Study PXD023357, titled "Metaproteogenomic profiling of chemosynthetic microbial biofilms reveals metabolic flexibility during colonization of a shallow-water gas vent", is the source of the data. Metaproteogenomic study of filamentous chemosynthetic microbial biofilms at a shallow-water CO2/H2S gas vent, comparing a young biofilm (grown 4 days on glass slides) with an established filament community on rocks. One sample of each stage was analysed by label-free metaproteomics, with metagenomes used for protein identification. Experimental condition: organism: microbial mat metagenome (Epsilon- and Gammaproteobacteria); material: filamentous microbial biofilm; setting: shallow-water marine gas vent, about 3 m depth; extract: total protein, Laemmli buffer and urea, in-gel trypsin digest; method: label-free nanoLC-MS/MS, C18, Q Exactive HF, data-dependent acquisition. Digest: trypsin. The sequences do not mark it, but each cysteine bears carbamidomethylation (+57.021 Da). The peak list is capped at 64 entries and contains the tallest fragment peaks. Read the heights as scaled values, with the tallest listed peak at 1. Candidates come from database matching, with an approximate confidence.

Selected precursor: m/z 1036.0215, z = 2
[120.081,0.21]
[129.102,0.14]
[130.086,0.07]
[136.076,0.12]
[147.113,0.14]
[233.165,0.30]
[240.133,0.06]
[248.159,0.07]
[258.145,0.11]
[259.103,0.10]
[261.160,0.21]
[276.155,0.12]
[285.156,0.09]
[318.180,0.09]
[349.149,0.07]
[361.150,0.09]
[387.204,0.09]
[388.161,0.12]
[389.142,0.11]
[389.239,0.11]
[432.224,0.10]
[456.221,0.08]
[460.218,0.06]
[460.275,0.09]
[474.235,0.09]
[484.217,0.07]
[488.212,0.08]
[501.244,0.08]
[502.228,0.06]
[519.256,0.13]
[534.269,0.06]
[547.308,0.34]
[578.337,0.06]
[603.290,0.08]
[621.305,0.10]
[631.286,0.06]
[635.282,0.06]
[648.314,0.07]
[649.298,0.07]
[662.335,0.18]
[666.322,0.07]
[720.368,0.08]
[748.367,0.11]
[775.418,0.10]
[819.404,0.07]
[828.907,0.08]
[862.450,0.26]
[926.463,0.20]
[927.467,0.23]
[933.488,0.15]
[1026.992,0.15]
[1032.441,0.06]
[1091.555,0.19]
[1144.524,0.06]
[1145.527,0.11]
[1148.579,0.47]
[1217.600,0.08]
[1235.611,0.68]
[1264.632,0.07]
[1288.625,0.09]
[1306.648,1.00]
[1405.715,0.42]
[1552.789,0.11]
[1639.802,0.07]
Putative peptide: FLGNSFVASGGTASLDSAIEK [0.99]
Modifications: none; Molecular formula: C91H143N23O32; Monoisotopic mass: 2070.0269 Da; Precursor error: +0.7 ppm; Observed mass: 2070.028 Da; Order not shown by the fragments: F1-L2, G11-T12
Fragment ions: y1 = 147.113 | y2 = 276.155 | y3 = 389.239 | y4 = 460.275 | y5 = 547.308 | y6 = 662.335 | y7 = 775.418 | y8 = 862.450 | y9 = 933.488 | y11 = 1091.555 | y12 = 1148.579 | y13 = 1235.611 | y14 = 1306.648 | y15 = 1405.715 | y16 = 1552.789 | y17 = 1639.802 | b2 = 261.160 | b3 = 318.180 | b4 = 432.224 | b5 = 519.256 | b6 = 666.322 | y1-H2O = 129.102 | y1-NH3 = 130.086 | y2-H2O = 258.145 | y13-H2O = 1217.600 | b5-H2O = 501.244 | b5-NH3 = 502.228 | b6-H2O = 648.314 | b6-NH3 = 649.298 | b7-NH3 = 748.367 | b8-NH3 = 819.404 | a2 = 233.165 | internal GNS = 259.103 | internal LGN = 285.156 | internal NSF = 349.149 | imm. F = 120.081